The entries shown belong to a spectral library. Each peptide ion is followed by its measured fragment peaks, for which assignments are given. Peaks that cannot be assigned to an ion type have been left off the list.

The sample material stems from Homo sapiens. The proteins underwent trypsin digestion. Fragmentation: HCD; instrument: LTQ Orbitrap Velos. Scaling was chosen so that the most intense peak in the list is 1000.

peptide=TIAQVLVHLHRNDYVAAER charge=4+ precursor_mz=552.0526
101.071 : 161 Q immonium,
102.055 : 36 E immonium,
110.071 : 100 H immonium,
136.075 : 39 Y immonium,
175.118 : 149 y1,
185.164 : 32 internal VL-CO,
187.143 : 1000 a2,
200.102 : 293 internal AQ,
200.138 : 32 internal QV-CO,
213.159 : 24 internal VL,
215.138 : 146 b2,
228.133 : 16 internal QV,
299.170 : 100 internal AQV,
412.254 : 27 internal IAQV,
446.233 : 31 y4,
545.302 : 16 y5,
672.341 : 20 y11^2,
708.365 : 77 y6,
740.870 : 21 y12^2,
781.403 : 30 y13-H2O^2,
790.403 : 20 y13^2,
790.900 : 22 y13^2 iso1,
846.941 : 35 y14^2,
896.482 : 36 y15^2,
937.432 : 17 y8
Reliability: very strong, 99%

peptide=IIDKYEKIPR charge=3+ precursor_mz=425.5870
102.055 : 482 E immonium,
112.087 : 126 R-NH3 immonium,
136.075 : 341 Y immonium,
175.119 : 580 y1,
199.180 : 645 a2,
272.171 : 500 y2,
385.255 : 260 y3,
403.230 : 134 y6^2,
407.192 : 132 internal DKY,
513.349 : 266 y4,
524.792 : 197 y8^2,
581.332 : 189 y9^2,
642.391 : 570 y5,
805.454 : 1000 y6
Reliability: very strong, 99%